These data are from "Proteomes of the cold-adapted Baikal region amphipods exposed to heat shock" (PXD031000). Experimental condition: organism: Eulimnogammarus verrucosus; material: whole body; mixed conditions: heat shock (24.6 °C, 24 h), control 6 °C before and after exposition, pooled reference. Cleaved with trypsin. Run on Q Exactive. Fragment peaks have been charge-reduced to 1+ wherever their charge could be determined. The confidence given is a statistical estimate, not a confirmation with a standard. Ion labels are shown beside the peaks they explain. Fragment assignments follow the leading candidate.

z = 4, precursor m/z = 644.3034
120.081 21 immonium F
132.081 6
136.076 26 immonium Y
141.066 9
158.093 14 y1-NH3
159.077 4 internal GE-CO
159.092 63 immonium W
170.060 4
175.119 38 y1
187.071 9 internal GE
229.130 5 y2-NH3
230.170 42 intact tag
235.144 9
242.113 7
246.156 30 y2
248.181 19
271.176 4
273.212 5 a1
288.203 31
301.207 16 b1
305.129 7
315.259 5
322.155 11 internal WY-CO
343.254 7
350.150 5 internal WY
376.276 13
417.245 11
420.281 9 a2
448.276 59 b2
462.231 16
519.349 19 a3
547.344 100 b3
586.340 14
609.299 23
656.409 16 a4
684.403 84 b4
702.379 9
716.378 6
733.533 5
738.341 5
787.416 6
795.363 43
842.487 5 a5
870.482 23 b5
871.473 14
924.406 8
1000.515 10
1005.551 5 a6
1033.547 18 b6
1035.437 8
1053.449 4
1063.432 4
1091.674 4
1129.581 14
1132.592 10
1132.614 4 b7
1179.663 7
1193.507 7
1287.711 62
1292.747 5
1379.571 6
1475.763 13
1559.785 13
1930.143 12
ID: [+229.1629]-AFVHWYVGEGMEEGEFTEAR at M+1 (90%)
PTMs: a TMT 6/10/11-plex tag on the N-terminus
Molecular formula: C114[13C]4H166N27[15N]O35S
Share of listed intensity explained: 58%
Bonds covered: 9 of 19
Residues whose order the peaks leave open: G8-E18